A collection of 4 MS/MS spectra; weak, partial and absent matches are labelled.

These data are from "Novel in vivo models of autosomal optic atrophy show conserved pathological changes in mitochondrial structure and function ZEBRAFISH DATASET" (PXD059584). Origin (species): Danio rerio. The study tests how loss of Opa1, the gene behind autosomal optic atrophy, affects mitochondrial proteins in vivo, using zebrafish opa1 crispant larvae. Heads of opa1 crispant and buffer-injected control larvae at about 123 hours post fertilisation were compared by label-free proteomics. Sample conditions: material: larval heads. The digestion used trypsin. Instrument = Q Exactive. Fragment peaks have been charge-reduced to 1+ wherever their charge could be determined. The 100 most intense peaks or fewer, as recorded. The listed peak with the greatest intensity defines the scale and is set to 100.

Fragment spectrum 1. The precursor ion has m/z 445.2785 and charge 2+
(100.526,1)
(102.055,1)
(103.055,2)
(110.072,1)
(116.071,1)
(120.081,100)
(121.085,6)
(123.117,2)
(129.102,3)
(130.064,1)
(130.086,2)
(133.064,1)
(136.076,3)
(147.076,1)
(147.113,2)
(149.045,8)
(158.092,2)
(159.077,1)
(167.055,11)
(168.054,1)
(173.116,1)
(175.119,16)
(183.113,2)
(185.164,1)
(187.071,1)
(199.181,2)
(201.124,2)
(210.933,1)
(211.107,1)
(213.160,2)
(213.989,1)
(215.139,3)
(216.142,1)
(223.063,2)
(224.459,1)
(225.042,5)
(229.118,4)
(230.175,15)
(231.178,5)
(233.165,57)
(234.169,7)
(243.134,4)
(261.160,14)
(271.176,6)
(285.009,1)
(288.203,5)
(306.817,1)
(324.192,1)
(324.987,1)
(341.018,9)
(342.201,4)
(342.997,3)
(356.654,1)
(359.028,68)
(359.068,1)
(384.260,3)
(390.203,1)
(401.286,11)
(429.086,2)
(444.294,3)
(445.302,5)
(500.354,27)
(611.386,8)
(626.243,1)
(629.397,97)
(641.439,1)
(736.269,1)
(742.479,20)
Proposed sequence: FLEVLLR
Confidence: strong, 95%
Elemental formula: C43H72N10O10 | Mass error: -0.9 ppm | Bond coverage: 6 of 6
Labelled peaks: [(175.119, "y1"), (288.203, "y2"), (401.286, "y3"), (500.354, "y4"), (629.397, "y5"), (742.479, "y6"), (261.160, "b2"), (390.203, "b3"), (158.092, "y1-17"), (271.176, "y2-17"), (384.260, "y3-17"), (611.386, "y5-18"), (233.165, "a2"), (185.164, "internal VL-28"), (201.124, "internal EV-28"), (211.107, "internal EV-18"), (213.160, "internal VL"), (215.139, "internal LE-28"), (229.118, "internal EV"), (243.134, "internal LE"), (324.192, "internal LEV-18"), (342.201, "internal LEV"), (102.055, "E immonium"), (120.081, "F immonium"), (121.085, "F immonium+i"), (216.142, "internal LE-28+i"), (234.169, "a2+i")]

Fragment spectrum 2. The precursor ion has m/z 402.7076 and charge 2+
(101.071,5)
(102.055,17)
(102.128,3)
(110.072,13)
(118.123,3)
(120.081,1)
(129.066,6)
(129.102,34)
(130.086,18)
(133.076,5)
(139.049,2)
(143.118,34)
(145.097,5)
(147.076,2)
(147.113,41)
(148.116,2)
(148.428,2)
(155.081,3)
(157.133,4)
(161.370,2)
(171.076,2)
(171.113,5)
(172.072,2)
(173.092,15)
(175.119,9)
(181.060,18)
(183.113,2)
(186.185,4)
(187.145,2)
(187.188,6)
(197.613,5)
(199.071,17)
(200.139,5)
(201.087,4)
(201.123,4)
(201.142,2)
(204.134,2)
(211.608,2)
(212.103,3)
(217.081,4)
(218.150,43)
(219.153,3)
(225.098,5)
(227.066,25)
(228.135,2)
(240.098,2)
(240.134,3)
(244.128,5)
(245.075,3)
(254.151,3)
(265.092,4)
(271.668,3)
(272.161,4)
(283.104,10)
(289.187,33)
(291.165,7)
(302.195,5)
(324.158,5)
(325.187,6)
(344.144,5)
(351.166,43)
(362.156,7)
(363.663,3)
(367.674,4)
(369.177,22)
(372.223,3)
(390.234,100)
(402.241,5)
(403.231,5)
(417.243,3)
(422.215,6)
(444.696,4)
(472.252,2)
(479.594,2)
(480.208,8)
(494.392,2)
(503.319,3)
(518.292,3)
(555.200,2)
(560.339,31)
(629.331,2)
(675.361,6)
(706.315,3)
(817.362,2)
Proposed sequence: EDGITAAK
Confidence: very strong, 99%
Elemental formula: C33H57N9O14 | Mass error: -2.3 ppm | Bond coverage: 7 of 7
Labelled peaks: [(147.113, "y1"), (218.150, "y2"), (289.187, "y3"), (390.234, "y4"), (503.319, "y5"), (560.339, "y6"), (675.361, "y7"), (245.075, "b2"), (129.102, "y1-18"), (130.086, "y1-17"), (200.139, "y2-18"), (201.123, "y2-17"), (272.161, "y3-17"), (372.223, "y4-18"), (271.668, "y6-18^2"), (227.066, "b2-18"), (102.055, "a1"), (217.081, "a2"), (143.118, "internal GI-28"), (145.097, "internal TA-28"), (155.081, "internal TA-18"), (171.113, "internal GI"), (173.092, "internal TA"), (244.128, "internal TAA"), (148.116, "y1+i"), (201.142, "y2-18+i"), (219.153, "y2+i")]

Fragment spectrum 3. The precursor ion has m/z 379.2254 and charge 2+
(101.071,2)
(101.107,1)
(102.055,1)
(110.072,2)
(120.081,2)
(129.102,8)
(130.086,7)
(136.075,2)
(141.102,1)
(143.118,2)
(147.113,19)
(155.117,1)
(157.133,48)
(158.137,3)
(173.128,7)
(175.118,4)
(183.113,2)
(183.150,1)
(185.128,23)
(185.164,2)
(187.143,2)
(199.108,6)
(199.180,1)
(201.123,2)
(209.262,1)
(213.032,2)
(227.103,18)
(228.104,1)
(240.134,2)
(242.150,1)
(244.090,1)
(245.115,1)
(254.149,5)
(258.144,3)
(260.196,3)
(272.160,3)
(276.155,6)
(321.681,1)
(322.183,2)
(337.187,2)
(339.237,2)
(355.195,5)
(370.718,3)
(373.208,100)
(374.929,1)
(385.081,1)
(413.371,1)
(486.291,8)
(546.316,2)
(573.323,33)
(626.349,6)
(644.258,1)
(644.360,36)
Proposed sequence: no confident match

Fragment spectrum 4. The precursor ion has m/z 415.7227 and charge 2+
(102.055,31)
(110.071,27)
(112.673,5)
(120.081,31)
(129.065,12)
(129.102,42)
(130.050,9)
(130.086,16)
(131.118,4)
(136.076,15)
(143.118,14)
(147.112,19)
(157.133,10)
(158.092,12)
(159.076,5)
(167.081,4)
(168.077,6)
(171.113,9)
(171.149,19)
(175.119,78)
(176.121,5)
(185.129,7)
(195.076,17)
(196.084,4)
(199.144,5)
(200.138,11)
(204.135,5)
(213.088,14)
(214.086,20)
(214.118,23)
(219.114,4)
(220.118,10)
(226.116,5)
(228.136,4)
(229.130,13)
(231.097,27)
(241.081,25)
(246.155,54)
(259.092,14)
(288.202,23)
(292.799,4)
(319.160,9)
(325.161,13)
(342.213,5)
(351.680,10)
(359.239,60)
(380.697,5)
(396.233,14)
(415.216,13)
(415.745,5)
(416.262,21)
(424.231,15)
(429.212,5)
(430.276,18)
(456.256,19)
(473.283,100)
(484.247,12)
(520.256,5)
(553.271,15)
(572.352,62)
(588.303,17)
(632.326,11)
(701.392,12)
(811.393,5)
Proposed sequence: EEVNIAR
Confidence: very strong, 98%
Elemental formula: C34H59N11O13 | Mass error: +1.8 ppm | Bond coverage: 6 of 6
Labelled peaks: [(175.119, "y1"), (246.155, "y2"), (359.239, "y3"), (473.283, "y4"), (572.352, "y5"), (701.392, "y6"), (259.092, "b2"), (158.092, "y1-17"), (229.130, "y2-17"), (342.213, "y3-17"), (456.256, "y4-17"), (241.081, "b2-18"), (102.055, "a1"), (231.097, "a2"), (157.133, "internal IA-28"), (185.129, "internal IA"), (200.138, "internal NI-28"), (214.118, "internal VN"), (228.136, "internal NI"), (176.121, "y1+i")]